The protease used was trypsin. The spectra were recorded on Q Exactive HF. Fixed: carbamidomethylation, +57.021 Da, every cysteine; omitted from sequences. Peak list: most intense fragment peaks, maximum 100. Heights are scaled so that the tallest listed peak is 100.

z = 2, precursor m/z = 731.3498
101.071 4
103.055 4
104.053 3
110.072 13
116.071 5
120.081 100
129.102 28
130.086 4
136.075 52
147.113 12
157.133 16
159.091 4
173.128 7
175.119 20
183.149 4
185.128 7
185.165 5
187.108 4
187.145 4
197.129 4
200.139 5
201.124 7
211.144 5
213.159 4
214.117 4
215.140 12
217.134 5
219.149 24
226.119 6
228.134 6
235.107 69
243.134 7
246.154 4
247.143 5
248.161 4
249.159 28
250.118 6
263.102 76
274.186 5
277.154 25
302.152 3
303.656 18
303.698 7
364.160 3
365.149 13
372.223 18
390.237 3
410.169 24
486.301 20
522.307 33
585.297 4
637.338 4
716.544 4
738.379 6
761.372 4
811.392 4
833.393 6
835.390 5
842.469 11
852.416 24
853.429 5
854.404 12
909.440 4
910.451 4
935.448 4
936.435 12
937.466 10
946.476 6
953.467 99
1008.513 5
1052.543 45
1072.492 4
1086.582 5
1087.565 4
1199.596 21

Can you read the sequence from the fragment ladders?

Given a precursor m/z of 731.3498 and a charge of 2+, the neutral mass equals 1460.685 Da.

The y-ion series, read from the C-terminus, with a start of 19.018 (water plus a proton):
y1 175.119: +156.101 = R
y2 246.154: +71.035 = A
y4 522.307: +276.153 = a mass that would fit L/I + Y
y5 637.338: +115.031 = D
y6 738.379: +101.041 = T
y7 852.416: +114.037 = N
y8 953.467: +101.051 = T
y9 1052.543: +99.076 = V
y10 1199.596: +147.053 = F
Final y -> MH+: 262.10 = a mass that would fit D + F, or M + M

From the N-terminus, the b series, with one proton (1.007) as its origin:
b2 263.102: +262.095 = a mass that would fit D + F, or M + M
b3 410.169: +147.067 = F

Result: [gap 262.095]FVTNTD[gap 276.153]AR, incomplete where a mass is shown.

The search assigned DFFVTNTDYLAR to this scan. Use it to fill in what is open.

The gap of 262.095 is DF, calculated 262.095.
The gap of 276.153 is YL, calculated 276.147.
Whole peptide: calculated 1460.694 Da, measured 1460.685.

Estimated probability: 0.99
Peak identities: {"imm(F)": 120.081, "y8": 953.467, "b2": 263.102, "a2": 235.107, "imm(Y)": 136.075, "y9": 1052.543, "y4": 522.307, "internal-YL-CO": 249.159, "internal-YL": 277.154, "b3": 410.169, "y7": 852.416, "internal-FV-CO": 219.149, "y10": 1199.596, "y1": 175.119, "internal-LA-CO": 157.133, "y8-NH3": 936.435, "internal-LA": 185.128, "internal-VT-CO": 173.128, "internal-VT": 201.124, "y6": 738.379, "internal-FV": 247.143, "y7-NH3": 835.390, "y8-H2O": 935.448, "y2": 246.154, "y5": 637.338}